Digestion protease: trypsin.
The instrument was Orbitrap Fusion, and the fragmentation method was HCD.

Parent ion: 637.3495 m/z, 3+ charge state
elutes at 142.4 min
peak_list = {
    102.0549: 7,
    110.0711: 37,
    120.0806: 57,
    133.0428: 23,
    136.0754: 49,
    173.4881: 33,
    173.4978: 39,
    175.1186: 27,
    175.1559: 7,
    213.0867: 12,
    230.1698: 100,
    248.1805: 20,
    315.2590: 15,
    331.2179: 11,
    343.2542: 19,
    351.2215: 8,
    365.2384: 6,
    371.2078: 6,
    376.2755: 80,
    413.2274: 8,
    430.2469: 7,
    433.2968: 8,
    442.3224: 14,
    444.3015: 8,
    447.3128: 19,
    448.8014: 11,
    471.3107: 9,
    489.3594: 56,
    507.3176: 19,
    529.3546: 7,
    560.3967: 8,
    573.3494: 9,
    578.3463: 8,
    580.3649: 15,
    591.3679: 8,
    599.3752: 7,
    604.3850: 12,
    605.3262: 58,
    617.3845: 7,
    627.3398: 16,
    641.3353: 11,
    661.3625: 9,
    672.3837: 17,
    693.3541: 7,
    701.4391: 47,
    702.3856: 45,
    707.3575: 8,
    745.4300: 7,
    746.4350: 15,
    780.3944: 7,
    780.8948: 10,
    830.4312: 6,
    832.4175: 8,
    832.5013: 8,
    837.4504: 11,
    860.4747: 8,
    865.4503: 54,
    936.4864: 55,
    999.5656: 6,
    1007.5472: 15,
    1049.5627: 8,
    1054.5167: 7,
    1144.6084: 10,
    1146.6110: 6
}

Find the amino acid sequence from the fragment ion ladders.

Neutral precursor mass: 1909.027 Da, from m/z 637.3495 at charge 3+.

y ladder from the C-terminus, baseline water + proton = 19.018:
y1 376.2755: +357.2577 = K(+229.16)
y2 489.3594: +113.0839 = L/I
y3 604.3850: +115.0256 = D
y4 701.4391: +97.0541 = P
Gap between the last y ion and the whole peptide (MH+): 1208.59 = a stretch of undetermined residues

With a proton (1.007) as the starting point, the b ladder from the N-terminus reads:
b1 331.2179: +330.2106 = T with the terminal +229.16
b2 444.3015: +113.0836 = L/I
b3 573.3494: +129.0479 = E
b4 702.3856: +129.0362 = E
b5 865.4503: +163.0647 = Y
b6 936.4864: +71.0361 = A
b7 1049.5627: +113.0763 = L/I

Between the cleavages of b 1049.5627 and y 701.4391, by the precursor mass: 160.04 = C(+57.02)

(tmt)-TIEEYAIC(cam)PDLK(tmt) matches; calculated mass 1909.027 Da. The masses do not tell L from I, so that choice is not read from the ladders.

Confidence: near certain, 99%
Peaks accounted for: {"376.2755": "y1+ +K(tmt)", "489.3594": "y2+ +L", "604.3850": "y3+ +D", "701.4391": "y4+ +P", "351.2215": "y4++", "331.2179": "b1+ +(tmt)-T", "444.3015": "b2+ +I", "573.3494": "b3+ +E", "702.3856": "b4+ +E", "865.4503": "b5+ +Y", "936.4864": "b6+ +A", "1049.5627": "b7+ +I", "837.4504": "a5+", "102.0549": "immonium E", "133.0428": "immonium C(cam)", "136.0754": "immonium Y", "230.1698": "cleaved tag"}